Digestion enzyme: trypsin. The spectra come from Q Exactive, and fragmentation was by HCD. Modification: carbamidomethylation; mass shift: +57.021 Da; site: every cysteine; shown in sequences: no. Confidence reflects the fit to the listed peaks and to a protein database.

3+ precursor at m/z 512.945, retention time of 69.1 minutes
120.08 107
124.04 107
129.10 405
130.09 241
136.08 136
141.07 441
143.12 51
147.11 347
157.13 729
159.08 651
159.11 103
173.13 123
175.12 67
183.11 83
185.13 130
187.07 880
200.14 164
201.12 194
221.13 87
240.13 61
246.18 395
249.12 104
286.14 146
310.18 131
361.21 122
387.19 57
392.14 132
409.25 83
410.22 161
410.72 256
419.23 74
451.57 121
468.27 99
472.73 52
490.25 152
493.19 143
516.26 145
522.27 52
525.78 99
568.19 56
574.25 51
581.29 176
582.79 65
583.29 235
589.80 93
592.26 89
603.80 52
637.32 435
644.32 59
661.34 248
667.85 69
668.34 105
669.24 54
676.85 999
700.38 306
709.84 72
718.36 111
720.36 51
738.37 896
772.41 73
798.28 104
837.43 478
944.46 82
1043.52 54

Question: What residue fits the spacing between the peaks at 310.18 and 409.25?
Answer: The two peaks differ by 99.07; this matches valine (V), residue mass 99.07.

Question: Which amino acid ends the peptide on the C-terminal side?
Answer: Residue: lysine (K).

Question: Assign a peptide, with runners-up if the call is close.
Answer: ALPRFDQKGDVYK (confidence 0.99)

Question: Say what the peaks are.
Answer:
- 120.08: Imm-F
- 129.10: y1-H2O
- 130.09: y1-NH3
- 136.08: Imm-Y
- 147.11: y1
- 157.13: a2
- 185.13: b2
- 310.18: y2
- 409.25: y3
- 410.22: y7-H2O(2+)
- 410.72: y7-NH3(2+)
- 419.23: y7(2+)
- 451.57: y11(3+)
- 516.26: int(PRFD)
- 581.29: y5
- 644.32: int(PRFDQ)
- 667.85: y11-H2O(2+)
- 668.34: y11-NH3(2+)
- 676.85: y11(2+)
- 700.38: b6
- 772.41: int(PRFDQK)